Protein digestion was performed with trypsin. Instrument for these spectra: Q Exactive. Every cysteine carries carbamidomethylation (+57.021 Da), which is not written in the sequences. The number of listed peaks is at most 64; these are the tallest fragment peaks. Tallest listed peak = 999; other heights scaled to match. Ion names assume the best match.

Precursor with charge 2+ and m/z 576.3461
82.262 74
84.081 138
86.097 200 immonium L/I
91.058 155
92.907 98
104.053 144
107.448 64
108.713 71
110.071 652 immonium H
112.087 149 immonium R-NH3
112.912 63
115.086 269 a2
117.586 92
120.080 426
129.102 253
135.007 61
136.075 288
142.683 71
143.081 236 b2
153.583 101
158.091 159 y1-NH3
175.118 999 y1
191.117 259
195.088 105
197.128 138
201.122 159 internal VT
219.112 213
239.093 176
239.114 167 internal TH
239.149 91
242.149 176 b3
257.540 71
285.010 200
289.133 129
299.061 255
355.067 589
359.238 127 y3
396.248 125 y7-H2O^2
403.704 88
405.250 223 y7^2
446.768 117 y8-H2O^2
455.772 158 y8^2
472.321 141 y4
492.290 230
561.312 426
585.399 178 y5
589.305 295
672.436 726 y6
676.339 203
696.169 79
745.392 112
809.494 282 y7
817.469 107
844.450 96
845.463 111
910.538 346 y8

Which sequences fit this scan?
1) AAVTHSLLLAR | near certain

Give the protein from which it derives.
HTH cro/C1-type domain-containing protein (NITMOv2_3131, A0A0K2GEZ4), residues 67 to 77.